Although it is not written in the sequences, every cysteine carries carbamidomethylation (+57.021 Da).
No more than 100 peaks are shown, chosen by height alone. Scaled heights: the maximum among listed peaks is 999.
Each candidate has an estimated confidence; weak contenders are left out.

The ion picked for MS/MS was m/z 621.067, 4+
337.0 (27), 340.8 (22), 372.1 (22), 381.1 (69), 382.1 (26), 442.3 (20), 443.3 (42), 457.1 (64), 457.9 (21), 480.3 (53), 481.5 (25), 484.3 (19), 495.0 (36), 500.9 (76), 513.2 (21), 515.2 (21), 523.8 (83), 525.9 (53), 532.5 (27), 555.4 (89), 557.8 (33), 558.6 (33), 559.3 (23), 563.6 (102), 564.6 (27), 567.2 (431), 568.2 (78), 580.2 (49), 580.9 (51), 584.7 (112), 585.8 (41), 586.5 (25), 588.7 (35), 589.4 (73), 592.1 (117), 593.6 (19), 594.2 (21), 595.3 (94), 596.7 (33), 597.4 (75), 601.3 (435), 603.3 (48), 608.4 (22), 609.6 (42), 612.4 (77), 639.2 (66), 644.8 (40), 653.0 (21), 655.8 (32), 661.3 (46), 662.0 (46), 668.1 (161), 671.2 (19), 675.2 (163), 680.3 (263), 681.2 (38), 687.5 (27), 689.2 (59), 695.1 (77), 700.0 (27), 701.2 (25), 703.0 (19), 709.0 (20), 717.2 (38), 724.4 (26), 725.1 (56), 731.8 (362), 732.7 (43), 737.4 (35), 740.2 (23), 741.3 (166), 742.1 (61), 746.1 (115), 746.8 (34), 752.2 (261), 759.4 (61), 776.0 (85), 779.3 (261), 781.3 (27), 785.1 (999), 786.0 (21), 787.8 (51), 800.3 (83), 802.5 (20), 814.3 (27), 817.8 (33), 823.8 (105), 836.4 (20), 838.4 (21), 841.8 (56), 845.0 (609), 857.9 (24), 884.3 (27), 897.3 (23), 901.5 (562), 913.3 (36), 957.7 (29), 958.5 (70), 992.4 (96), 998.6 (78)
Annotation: y(3) +AYK (381.1), y(4) +V (480.3), y(5) +S (567.2), y(6) +L (680.3), y(12)^2 (741.3), y(13)^3 +S (523.8), y(19)^3 (752.2), b(8) (800.3), b(9) +L (913.3), b(15)^2 (845.0), b(15)^3 (563.6), b(16)^2 +L (901.5), b(16)^3 (601.3), b(18)^3 +LS (668.1), y(13)-H2O^2 (776.0), b(18)-H2O^2 (992.4), y(13)^2 or y(20)^3 (785.1), y(3) isotope (382.1), y(5) isotope (568.2), y(6) isotope (681.2)
Peptide: GAVEKGEELSCEERNLLSVAYK [secure, 99%]
Calculated mass: 2480.2217 Da
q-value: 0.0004
From protein: 14-3-3 protein sigma (SFN, P31947)

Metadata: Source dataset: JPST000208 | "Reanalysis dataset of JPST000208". The sample comes from Homo sapiens. The sample: material: cultured cells; health: colorectal cancer; mixed cell lines: SW480 (non-metastatic) and SW620 (metastatic). Proteins were proteolysed with trypsin. For these measurements the instrument was LTQ Orbitrap Velos. Fragment masses are of low resolution, good to about 0.5 m/z.